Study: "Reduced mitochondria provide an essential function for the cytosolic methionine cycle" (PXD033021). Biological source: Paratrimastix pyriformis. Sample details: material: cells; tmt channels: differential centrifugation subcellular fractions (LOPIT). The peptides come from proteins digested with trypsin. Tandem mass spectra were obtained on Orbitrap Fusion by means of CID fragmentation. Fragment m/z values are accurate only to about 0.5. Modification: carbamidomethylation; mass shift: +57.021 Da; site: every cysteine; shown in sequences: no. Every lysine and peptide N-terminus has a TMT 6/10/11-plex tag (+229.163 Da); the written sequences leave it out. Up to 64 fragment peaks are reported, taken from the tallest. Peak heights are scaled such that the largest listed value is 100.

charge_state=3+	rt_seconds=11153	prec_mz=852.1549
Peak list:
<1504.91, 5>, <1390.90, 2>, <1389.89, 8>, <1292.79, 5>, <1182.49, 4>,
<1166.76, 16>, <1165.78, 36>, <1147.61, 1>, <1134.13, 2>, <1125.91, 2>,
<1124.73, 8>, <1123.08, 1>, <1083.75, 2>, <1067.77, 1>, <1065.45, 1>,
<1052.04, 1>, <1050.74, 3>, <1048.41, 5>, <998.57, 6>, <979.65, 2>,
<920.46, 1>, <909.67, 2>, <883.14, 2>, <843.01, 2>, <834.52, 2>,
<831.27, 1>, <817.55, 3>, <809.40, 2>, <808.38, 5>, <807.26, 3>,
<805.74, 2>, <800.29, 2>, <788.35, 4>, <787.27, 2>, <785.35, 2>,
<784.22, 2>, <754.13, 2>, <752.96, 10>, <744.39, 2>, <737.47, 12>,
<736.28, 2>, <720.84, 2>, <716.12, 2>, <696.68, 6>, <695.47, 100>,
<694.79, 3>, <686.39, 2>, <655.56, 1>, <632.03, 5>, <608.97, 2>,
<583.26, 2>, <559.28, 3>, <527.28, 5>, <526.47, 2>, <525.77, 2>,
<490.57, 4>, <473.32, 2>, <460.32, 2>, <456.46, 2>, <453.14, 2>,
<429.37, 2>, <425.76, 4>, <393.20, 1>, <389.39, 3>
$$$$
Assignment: LIAPLIEADPPAGFDFVVATLR (0.99)
Chemical formula: C118[13C]4H193N26[15N]O32; Monoisotopic mass: 2553.4410 Da; Mass error: +0.8 ppm; Intensity explained: 71%; Backbone bonds with an ion: 12 of 21; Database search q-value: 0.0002; Source protein: Intraflagellar transport protein 88 (PAPYR_3889, A0ABQ8UNH2); Protein positions: 179-200; Taxon: Paratrimastix pyriformis
Identified fragments:
y3	389.39
y5	559.28
y7	805.74
y10	1124.73
y12	1292.79
y13	1389.89
y13 2+	695.47
y14	1504.91
y14 2+	752.96
b2	456.46
b3	527.28
b5	737.47
b8	1050.74
b9	1165.78
b17 2+	998.57
b18 2+	1048.41
b20 2+	1134.13
y10 13C	1125.91
b9 13C	1166.76
y13 13C	1390.90